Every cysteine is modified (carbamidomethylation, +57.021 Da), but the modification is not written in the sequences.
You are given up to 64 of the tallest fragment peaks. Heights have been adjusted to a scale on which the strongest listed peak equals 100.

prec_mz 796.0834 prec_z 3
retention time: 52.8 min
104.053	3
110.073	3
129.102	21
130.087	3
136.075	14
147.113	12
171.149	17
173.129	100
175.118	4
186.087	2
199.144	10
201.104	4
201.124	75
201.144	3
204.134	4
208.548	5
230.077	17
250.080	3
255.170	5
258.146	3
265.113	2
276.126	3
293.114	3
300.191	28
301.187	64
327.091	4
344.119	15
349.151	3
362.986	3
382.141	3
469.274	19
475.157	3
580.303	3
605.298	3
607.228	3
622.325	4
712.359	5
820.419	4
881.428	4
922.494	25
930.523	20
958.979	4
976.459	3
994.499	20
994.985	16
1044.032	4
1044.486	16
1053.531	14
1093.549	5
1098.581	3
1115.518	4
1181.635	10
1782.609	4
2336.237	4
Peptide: SIVVANYEESIKMPINEPAPGK
Probability: 0.99
Error: +1.4 ppm
Share of listed intensity explained: 74%
Bond coverage: 13 of 21
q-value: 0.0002
Annotation:
  147.11 y1+
  204.13 y2+
  301.19 y3+
  469.27 y5+
  712.36 y7+
  922.49 y9+
  1053.53 y10+
  1181.64 y11+
  820.42 y15++
  958.98 y17++
  994.50 y18++
  1044.03 y19++
  1093.55 y20++
  201.12 b2+
  300.19 b3+
  129.10 y1-H2O+
  130.09 y1-NH3+
  580.30 y6-H2O+
  173.13 a2+
  171.15 int(VV-CO)
  186.09 int(AN)
  199.14 int(VV)
  293.11 int(YE)
  349.15 int(ANY)
  104.05 M immonium
  136.08 Y immonium

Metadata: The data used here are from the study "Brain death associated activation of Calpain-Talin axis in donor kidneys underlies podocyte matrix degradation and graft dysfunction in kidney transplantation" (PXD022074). Species of origin: Homo sapiens. Sample details: run type: fraction series; material: kidney cortex biopsy, pooled; fraction: gel slice 15. The protein sample was treated with trypsin for digestion. Data acquired on Q Exactive HF.